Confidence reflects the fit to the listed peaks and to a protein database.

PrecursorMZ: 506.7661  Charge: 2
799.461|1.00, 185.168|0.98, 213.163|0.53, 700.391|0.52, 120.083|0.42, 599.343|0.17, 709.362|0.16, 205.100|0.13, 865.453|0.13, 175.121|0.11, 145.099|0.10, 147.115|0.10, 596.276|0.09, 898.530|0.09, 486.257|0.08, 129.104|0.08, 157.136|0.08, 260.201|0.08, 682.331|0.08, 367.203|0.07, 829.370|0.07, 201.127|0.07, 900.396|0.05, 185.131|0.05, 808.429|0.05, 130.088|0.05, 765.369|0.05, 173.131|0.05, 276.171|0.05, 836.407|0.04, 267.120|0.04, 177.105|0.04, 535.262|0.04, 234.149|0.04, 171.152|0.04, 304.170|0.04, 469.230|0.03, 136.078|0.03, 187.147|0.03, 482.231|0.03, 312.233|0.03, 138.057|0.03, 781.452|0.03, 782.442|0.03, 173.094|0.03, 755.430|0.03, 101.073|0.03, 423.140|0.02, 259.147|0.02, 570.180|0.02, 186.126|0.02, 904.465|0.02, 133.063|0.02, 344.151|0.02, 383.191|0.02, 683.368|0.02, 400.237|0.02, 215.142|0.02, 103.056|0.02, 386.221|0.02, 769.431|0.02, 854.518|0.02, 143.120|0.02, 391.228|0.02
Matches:
1) FGVINDGYK (very strong)
Elemental formula: C47H69N11O14
Mass error: +14.9 ppm
Cleavages seen: 7 of 8
Residues the ladder does not order: G7-Y8
Assigned peaks:
F immonium 120.083
y1-H2O+ 129.104
y1-NH3+ 130.088
Y immonium 136.078
y1+ 147.115
a2+ 177.105
b2+ 205.100
b3+ 304.170
y3+ 367.203
y4+ 482.231
y5+ 596.276
y6+ 709.362
y7+ 808.429
y8+ 865.453

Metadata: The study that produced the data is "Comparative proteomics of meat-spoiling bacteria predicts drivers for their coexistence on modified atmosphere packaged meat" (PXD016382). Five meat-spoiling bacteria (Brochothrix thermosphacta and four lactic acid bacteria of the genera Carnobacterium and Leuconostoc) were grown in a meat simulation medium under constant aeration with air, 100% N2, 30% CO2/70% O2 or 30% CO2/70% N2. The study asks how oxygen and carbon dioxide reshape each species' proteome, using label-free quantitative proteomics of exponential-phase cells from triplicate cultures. Cleavage enzyme: trypsin. Precursors were fragmented using HCD; instrument: Q Exactive HF-X.